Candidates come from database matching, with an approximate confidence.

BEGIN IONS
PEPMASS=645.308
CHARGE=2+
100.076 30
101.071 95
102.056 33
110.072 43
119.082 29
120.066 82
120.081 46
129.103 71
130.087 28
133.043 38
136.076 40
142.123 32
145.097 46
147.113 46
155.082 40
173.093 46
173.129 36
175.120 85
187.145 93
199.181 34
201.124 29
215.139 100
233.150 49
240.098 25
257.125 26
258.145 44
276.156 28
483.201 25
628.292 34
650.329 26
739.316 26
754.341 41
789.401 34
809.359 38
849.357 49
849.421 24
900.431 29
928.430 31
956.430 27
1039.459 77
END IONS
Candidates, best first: {"ATQQQHDFTLT": "99%"}
Mods: none | Formula: C55H84N16O20 | Monoisotopic mass: 1288.6048 Da | Share of listed intensity explained: 43% | Bonds covered: 5 of 10 | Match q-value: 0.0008 | Protein match: DNA-dependent protein kinase catalytic subunit (PRKDC, P78527) | Protein positions: 2637-2647 | Species: Homo sapiens | Peptide ends: one end was not made by the enzyme
Explained peaks:
* 101.071 = Q immonium
* 102.056 = y1-H2O
* 110.072 = H immonium
* 120.066 = y1
* 120.081 = F immonium
* 145.097 = a2
* 155.082 = b2-H2O
* 173.093 = b2
* 215.139 = y2-H2O
* 233.150 = y2
* 809.359 = b7
* 928.430 = a8
* 956.430 = b8
* 1039.459 = b9-H2O

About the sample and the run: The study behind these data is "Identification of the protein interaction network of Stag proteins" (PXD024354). The sample was sourced from Homo sapiens. The sample: strain: HCT116 RAD21-mAID-mClover OsTIR1; material: chromatin-bound protein immunoprecipitate. Peptides were produced with trypsin as the protease. Instrument for these spectra: Q Exactive. The software merged each recognised isotope cluster into one peak at charge 1.